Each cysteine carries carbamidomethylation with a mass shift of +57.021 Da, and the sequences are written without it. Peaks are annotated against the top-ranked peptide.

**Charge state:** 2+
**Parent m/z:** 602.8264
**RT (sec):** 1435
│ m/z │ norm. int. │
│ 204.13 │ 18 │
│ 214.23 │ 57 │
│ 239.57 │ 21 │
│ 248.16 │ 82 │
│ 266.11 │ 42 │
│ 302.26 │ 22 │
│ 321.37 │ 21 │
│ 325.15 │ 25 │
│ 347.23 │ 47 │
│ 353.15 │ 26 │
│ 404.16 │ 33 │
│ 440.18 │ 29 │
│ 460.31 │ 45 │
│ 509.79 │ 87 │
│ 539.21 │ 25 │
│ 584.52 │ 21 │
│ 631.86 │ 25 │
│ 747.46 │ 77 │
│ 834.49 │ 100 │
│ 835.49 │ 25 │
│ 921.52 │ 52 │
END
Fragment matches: 248.16 y2 +TK, 347.23 y3 +V, 460.31 y4 +L, 747.46 y6 +SK(+72.02), 834.49 y7 +S, 921.52 y8 +S, 509.79 y9 2+ +P, 266.11 b3-H2O, 353.15 b4-H2O, 440.18 b5-H2O
Call: EGPSSSK(+72.02)LVTK - good, 90%
Mods: lactylation on K7 | Chemical formula: C51H89N13O20 | Precursor mass error: +3.0 ppm | Matched intensity: 67% | Protein: Protein deacetylase HDAC6 (HDAC6, Q9UBN7) | Protein positions: 843-853 | Species: Homo sapiens | Measured neutral mass: 1203.638 Da

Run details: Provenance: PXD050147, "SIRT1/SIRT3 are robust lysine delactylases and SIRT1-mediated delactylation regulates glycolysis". Material from Homo sapiens was analysed. Experimental condition: strain: HepG2; material: cells; health: hepatoblastoma; genotype: SIRT1 knockout; extract: lysine lactylation peptide enrichment (pan anti-Kla). Protein digestion was performed with trypsin. Mass spectrometer: Q Exactive HF. Fragmentation method: HCD.